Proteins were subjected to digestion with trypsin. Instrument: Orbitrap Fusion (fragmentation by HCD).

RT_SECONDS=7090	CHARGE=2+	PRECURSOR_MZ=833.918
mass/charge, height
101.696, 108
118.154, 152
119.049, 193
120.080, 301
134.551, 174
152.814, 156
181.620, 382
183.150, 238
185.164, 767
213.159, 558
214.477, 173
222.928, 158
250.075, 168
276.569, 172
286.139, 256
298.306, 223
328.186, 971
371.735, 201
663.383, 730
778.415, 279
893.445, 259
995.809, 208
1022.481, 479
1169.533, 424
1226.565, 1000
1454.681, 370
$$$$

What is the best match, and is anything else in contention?
  LVDLGFEDDIREVF, firm, 99%

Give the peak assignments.
1226.565 y10, 328.186 b3, 185.164 a2, 663.383 y5, 213.159 b2, 1022.481 y8, 1169.533 y9, 1454.681 y12, 120.080 imm(F), 778.415 y6, 893.445 y7, 286.139 int. DLG

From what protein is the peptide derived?
DEAD-box ATP-dependent RNA helicase 35 (RH35, Q9LU46), residues 314 to 327.

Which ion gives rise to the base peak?
m/z 1226.565 is labelled y10, which refers to the last 10 residues (GFEDDIREVF), charge 1+.